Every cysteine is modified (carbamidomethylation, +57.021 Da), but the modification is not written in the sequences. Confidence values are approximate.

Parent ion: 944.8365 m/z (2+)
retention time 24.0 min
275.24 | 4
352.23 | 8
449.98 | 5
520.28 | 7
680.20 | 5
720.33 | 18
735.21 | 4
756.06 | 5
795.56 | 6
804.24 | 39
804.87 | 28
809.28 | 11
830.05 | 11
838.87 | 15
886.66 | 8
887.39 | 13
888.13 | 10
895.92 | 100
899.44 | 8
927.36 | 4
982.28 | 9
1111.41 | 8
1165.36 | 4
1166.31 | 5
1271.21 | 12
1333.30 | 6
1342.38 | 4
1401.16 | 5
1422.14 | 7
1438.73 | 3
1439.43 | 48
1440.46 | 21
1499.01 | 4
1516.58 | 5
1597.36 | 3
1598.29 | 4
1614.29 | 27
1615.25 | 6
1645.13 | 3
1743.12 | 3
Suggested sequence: GGS(ph)PAPACESCNCADQK
ID confidence: 99%
Also possible: none
Elemental formula: C68H110N23O32PS3 | Intensity explained: 75% | Bonds covered: 10 of 16 | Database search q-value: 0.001 | Protein: 2-(3-amino-3-carboxypropyl)histidine synthase subunit 1 (Dph1, Q5NCQ5) | Taxon: Mus musculus | Observed mass: 1887.658 Da | Stretches of unproven order: S10-C11, N12-D15, Q16-K17
Fragment assignments: 275.24 y2 | 735.21 y6 | 982.28 y8 | 1111.41 y9 | 1271.21 y10 | 1342.38 y11 | 1439.43 y12 | 720.33 y12(2+) | 756.06 y13(2+) | 804.24 y14(2+) | 888.13 y15(2+) | 449.98 b5 | 1614.29 b15 | 838.87 y15-H3PO4(2+) | 352.23 b5-H3PO4 | 520.28 b7-H3PO4 | 680.20 b8-H3PO4 | 809.28 b9-H3PO4 | 1516.58 b15-H3PO4 | 1597.36 b15-NH3 | 895.92 precursor-H3PO4(2+) | 1440.46 y12 iso1 | 1615.25 b15 iso1

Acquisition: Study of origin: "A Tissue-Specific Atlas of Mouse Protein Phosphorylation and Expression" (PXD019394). The analysed material came from Mus musculus. Tissue protein extracts separated by SDS-PAGE (65 µg), gel slices digested in-gel with trypsin; phosphopeptides enriched by SCX fractionation and IMAC; LC-MS/MS on LTQ-Velos-Orbitrap. Recorded for this sample: run type: fraction series; material: testis; extract: phosphopeptides, SCX-IMAC enrichment; fraction: 4. Cleavage enzyme: trypsin. Ion dissociation was performed by CID. Fragments were measured at unit resolution, so match them within 0.5 m/z.